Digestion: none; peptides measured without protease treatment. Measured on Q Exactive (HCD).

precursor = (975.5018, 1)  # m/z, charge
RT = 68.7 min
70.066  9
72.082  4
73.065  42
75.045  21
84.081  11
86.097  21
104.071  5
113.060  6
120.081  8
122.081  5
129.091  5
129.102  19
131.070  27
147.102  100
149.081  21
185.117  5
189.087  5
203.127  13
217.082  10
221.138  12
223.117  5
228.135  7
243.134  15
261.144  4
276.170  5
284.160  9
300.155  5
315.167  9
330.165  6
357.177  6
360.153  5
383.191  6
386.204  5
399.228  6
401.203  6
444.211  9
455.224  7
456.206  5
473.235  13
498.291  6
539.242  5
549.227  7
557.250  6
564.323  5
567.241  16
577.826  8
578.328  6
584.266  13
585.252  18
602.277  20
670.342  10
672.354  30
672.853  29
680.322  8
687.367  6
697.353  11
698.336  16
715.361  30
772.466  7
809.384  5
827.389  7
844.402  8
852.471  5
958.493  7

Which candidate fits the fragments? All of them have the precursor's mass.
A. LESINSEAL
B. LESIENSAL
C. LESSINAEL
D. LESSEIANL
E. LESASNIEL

E, i.e. LESASNIEL.

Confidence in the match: 99%
Peak annotations:
* 86.097 = Imm-L/I
* 243.134 = b2
* 261.144 = y2
* 315.167 = int SNI
* 330.165 = b3
* 357.177 = int NIE
* 360.153 = int SASN
* 383.191 = b4-H2O
* 386.204 = int ASNI
* 401.203 = b4
* 444.211 = int SNIE
* 584.266 = b6-H2O
* 585.252 = b6-NH3
* 602.277 = b6
* 687.367 = a7
* 697.353 = b7-H2O
* 698.336 = b7-NH3
* 715.361 = b7
* 844.402 = b8